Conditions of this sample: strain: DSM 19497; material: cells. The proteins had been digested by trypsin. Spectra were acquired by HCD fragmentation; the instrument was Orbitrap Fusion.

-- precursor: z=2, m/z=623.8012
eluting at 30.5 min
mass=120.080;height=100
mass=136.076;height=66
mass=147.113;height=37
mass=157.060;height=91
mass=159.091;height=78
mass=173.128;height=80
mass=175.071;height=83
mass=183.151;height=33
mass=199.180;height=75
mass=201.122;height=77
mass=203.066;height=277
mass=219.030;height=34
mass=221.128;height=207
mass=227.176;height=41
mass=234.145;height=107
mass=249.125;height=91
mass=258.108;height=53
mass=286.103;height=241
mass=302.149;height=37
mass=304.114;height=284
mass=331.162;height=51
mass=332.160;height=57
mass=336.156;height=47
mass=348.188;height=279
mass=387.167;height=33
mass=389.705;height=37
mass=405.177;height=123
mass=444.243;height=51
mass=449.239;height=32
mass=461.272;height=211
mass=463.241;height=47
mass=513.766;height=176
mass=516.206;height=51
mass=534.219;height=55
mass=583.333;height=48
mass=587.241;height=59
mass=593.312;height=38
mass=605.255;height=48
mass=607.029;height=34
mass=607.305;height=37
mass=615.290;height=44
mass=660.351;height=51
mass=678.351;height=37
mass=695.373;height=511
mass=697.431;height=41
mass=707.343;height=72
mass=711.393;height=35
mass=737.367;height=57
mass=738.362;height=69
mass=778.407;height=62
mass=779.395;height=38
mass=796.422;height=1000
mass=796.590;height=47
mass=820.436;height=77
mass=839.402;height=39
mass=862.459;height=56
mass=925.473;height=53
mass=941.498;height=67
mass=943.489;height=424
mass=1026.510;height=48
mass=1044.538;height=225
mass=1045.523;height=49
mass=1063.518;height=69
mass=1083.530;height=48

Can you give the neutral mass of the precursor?
Using (m/z − 1.00728) × 2, the mass is 1245.588 Da.

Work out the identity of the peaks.
120.080: immonium F
136.076: immonium Y
147.113: y1
175.071: a2
203.066: b2
221.128: internal TF-CO
234.145: y2
249.125: internal TF
286.103: b3-H2O
304.114: b3
331.162: y3-NH3
336.156: internal TAY
348.188: y3
389.705: y7-H2O++
444.243: y4-NH3
449.239: internal TAYL
461.272: y4
463.241: y8-H2O++
513.766: y9-H2O++
534.219: b5-H2O
605.255: b6-H2O
607.305: y5-NH3
615.290: precursor-NH3++
678.351: y6-NH3
695.373: y6
778.407: y7-H2O
779.395: y7-NH3
796.422: y7
925.473: y8-H2O
943.489: y8
1044.538: y9

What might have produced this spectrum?
SDTFTAYLNSK, 99%

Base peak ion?
The annotation at m/z 796.422 is y7, which stands for the last 7 residues (TAYLNSK), charge 1+.